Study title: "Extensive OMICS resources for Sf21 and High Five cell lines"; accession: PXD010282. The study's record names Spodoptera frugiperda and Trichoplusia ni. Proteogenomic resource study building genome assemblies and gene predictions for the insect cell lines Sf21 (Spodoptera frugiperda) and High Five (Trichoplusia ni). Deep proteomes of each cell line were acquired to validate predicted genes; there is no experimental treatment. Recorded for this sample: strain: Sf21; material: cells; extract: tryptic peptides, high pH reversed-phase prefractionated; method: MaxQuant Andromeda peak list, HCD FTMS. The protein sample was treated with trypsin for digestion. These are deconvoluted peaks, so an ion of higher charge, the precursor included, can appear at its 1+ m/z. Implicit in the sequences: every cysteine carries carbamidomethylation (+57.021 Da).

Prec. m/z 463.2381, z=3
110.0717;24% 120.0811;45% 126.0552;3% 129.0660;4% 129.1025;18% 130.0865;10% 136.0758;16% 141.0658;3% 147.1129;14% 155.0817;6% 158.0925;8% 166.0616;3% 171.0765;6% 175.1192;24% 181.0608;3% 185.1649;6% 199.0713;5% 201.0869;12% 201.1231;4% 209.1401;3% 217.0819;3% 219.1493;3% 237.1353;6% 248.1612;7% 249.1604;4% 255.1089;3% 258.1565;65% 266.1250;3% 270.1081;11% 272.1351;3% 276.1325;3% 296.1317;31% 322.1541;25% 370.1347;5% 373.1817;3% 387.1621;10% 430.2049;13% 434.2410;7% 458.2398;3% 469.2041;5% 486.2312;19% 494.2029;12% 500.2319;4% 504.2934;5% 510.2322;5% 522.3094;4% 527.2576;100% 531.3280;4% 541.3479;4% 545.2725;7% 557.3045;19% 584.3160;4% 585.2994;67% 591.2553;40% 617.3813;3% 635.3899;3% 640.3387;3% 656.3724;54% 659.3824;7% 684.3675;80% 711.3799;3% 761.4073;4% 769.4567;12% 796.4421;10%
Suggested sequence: DRDVVVIPGDM[Oxidation]R [confident]
Mods: oxidation on M11
Molecular formula: C57H98N18O20S
Cleavages seen: 9 of 11
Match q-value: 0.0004
Measured neutral mass: 1386.692 Da
Marked peaks:
175.1192  y(1)
322.1541  y(2)
494.2029  y(4)
591.2553  y(5)
296.1317  y(5)(2+)
272.1351  b(2)
387.1621  b(3)
486.2312  b(4)
585.2994  b(5)
684.3675  b(6)
158.0925  y(1)-NH3
258.1565  y(2)-CH4SO
373.1817  y(3)-CH4SO
430.2049  y(4)-CH4SO
527.2576  y(5)-CH4SO
640.3387  y(6)-CH4SO
255.1089  b(2)-NH3
370.1347  b(3)-NH3
469.2041  b(4)-NH3
557.3045  a(5)
656.3724  a(6)
270.1081  internal PGD